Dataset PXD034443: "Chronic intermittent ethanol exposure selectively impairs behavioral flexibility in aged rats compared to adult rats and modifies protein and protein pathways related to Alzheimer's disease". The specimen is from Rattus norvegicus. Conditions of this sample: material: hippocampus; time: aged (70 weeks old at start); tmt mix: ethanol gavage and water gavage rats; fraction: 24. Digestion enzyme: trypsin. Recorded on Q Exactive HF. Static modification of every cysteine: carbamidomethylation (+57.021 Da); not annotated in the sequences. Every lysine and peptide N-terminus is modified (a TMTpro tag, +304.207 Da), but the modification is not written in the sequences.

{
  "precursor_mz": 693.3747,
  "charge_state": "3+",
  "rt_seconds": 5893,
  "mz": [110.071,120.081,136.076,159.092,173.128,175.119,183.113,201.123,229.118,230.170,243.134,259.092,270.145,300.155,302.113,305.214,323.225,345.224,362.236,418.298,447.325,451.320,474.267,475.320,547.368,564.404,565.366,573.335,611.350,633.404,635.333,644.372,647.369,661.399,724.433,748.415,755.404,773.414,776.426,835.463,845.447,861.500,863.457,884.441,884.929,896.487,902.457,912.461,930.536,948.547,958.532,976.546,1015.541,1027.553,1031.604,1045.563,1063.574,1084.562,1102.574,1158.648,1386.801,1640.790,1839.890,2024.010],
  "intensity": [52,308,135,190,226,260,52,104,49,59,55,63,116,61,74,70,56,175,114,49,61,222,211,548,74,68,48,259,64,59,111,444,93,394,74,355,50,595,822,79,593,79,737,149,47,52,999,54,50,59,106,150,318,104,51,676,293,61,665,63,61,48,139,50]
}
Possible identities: {"GLWDSLSIEEAVEAVR": "99%"}
Modifications: only the fixed ones
Molecular formula: C86[13C]7H149N21[15N]2O30
Monoisotopic mass: 2077.1016 Da
Mass error: +0.3 ppm
Intensity explained: 79%
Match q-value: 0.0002
Observed mass: 2077.102 Da
Order taken from the database: A14-V15
What each peak is:
| m/z | ion |
|---|---|
| 175.12 | y1 |
| 345.22 | y3 |
| 474.27 | y4 |
| 573.34 | y5 |
| 644.37 | y6 |
| 773.41 | y7 |
| 902.46 | y8 |
| 1015.54 | y9 |
| 1102.57 | y10 |
| 362.24 | b1 |
| 475.32 | b2 |
| 661.40 | b3 |
| 776.43 | b4 |
| 863.46 | b5 |
| 976.55 | b6 |
| 1063.57 | b7 |
| 755.40 | y7-18 |
| 884.44 | y8-18 |
| 1084.56 | y10-18 |
| 845.45 | b5-18 |
| 958.53 | b6-18 |
| 1045.56 | b7-18 |
| 1158.65 | b8-18 |
| 447.33 | a2 |
| 633.40 | a3 |
| 835.46 | a5 |
| 948.55 | a6 |
| 173.13 | internal-SL-28 |
| 183.11 | internal-SL-18 |
| 201.12 | internal-SL |
| 229.12 | internal-VE |
| 243.13 | internal-IE |
| 259.09 | internal-EE |
| 300.16 | internal-EAV |
| 302.11 | internal-WD |
| 159.09 | Imm-W |
| 305.21 | intact tag |